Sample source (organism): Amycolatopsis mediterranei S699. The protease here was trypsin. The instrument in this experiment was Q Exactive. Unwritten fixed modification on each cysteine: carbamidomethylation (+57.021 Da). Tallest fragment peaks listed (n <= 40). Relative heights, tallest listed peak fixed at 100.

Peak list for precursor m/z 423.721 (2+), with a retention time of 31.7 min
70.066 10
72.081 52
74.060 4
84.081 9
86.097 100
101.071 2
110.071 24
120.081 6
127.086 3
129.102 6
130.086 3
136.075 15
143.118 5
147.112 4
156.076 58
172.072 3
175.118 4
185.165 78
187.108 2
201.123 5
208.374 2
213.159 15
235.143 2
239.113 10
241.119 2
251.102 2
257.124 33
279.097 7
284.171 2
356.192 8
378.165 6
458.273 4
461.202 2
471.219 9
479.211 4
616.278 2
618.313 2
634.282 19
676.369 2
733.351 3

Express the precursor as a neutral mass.
It comes to 845.427 Da, via (m/z − 1.00728) × 2.

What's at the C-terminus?
It is histidine (H).

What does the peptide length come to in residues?
7 residues in total.

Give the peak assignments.
156.076 y1 +H; 257.124 y2 +T; 356.192 y3 +V; 471.219 y4 +D; 634.282 y5 +Y; 733.351 y6 +V; 213.159 b2 +LV; 239.113 y2-H2O; 616.278 y5-H2O; 185.165 a2; 201.123 int VT; 251.102 int YD-CO; 279.097 int YD; 378.165 int VYD; 479.211 int YDVT; 72.081 immonium V; 74.060 immonium T; 86.097 immonium L/I; 110.071 immonium H; 136.075 immonium Y

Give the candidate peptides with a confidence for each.
LVYDVTH, confident, 99%

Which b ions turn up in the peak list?
b2.